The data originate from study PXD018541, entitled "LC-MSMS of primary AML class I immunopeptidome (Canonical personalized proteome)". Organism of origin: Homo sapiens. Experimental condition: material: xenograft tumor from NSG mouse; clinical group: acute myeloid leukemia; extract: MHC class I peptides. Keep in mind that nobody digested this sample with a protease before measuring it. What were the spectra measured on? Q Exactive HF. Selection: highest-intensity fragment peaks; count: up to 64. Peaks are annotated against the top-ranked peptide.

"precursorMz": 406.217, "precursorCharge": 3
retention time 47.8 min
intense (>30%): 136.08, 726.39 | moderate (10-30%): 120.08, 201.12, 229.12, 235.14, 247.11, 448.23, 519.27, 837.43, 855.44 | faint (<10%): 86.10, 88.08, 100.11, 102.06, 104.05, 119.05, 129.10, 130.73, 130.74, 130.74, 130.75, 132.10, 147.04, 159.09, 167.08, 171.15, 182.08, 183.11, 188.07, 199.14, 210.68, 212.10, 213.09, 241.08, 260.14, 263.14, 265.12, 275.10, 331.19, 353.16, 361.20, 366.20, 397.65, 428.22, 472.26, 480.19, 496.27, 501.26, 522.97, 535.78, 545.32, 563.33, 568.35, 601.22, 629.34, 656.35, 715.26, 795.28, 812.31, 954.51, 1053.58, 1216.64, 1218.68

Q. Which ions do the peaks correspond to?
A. 182.08 is y1, 629.34 is y4, 726.39 is y5, 855.44 is y6, 428.22 is y6^2, 954.51 is y7, 1053.58 is y8, 263.14 is b2, 837.43 is y6-H2O, 235.14 is a2, 1216.64 is precursor, 171.15 is int VV-CO, 199.14 is int VV, 201.12 is int VE-CO, 229.12 is int VE, 545.32 is int PYRK, 102.06 is immonium E, 136.08 is immonium Y

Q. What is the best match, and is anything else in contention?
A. YVVEPYRKY
Confidence: 99%

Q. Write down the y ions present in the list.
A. y1, y4, y5, y6, y7 and y8.